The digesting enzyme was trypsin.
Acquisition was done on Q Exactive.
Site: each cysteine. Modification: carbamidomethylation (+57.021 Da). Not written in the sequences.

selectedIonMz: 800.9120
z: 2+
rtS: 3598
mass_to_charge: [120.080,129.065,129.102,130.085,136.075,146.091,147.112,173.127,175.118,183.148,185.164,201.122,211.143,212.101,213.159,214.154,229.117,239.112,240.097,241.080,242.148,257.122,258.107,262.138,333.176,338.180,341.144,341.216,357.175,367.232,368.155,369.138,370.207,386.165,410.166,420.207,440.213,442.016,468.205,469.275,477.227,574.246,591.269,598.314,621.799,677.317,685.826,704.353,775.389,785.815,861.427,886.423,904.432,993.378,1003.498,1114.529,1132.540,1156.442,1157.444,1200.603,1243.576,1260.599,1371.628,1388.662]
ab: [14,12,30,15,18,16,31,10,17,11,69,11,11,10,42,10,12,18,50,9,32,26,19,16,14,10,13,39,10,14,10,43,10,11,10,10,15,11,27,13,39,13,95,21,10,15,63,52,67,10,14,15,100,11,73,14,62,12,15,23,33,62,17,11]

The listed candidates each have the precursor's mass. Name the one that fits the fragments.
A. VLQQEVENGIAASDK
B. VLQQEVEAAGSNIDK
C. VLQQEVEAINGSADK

C
The b and y ion matches total 13 for A, 13 for B and 17 for C.

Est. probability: 0.99
Fragment annotation:
m/z 129.102: y1-18
m/z 130.085: y1-17
m/z 147.112: y1
m/z 185.164: a2
m/z 201.122: EV-28 internal
m/z 213.159: b2
m/z 214.154: LQ-28 internal
m/z 229.117: EV internal
m/z 240.097: QE-18 internal
m/z 242.148: LQ internal
m/z 257.122: QQ internal
m/z 258.107: QE internal
m/z 262.138: y2
m/z 333.176: y3
m/z 341.216: b3
m/z 357.175: QEV internal
m/z 368.155: QQE-18 internal
m/z 370.207: LQQ internal
m/z 386.165: QQE internal
m/z 420.207: y4
m/z 469.275: b4
m/z 477.227: y5
m/z 574.246: y6-17
m/z 591.269: y6
m/z 598.314: b5
m/z 621.799: y12-18(2+)
m/z 685.826: y13-18(2+)
m/z 704.353: y7
m/z 775.389: y8
m/z 886.423: y9-18
m/z 904.432: y9
m/z 1003.498: y10
m/z 1114.529: y11-18
m/z 1132.540: y11
m/z 1243.576: y12-17
m/z 1260.599: y12
m/z 1371.628: y13-17
m/z 1388.662: y13